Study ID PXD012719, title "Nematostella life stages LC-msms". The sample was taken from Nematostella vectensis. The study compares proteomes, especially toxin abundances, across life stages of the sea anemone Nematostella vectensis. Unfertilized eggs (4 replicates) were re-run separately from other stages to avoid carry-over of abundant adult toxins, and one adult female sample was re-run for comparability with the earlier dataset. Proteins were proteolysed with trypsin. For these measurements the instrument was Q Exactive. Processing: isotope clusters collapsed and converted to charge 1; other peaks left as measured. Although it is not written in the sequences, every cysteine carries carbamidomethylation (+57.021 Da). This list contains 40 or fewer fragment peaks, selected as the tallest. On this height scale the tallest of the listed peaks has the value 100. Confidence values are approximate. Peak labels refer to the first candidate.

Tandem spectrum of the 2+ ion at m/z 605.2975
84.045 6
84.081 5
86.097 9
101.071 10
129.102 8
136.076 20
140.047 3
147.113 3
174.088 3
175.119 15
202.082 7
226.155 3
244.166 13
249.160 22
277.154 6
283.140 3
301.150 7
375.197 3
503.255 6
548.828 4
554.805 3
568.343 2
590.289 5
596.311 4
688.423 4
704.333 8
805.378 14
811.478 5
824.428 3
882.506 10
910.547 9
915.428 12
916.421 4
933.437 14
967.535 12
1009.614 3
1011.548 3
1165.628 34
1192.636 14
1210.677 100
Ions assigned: 175.119 [y1] | 375.197 [y3] | 503.255 [y5] | 590.289 [y6] | 704.333 [y7] | 805.378 [y8] | 933.437 [y9] | 277.154 [b2] | 915.428 [y9-18] | 249.160 [a2] | 84.045 [immonium E-18] | 86.097 [immonium L/I] | 101.071 [immonium Q] | 136.076 [immonium Y]
Best match: YLQTNSGAAER (0.99)
Formula: C50H80N16O19 | Monoisotopic mass: 1208.5786 Da | Intensity explained: 36% | Bond coverage: 7 of 10 | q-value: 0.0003 | Protein's organism: Nematostella vectensis | Residues whose order the peaks leave open: Y1-L2, G7-A8, A9-E10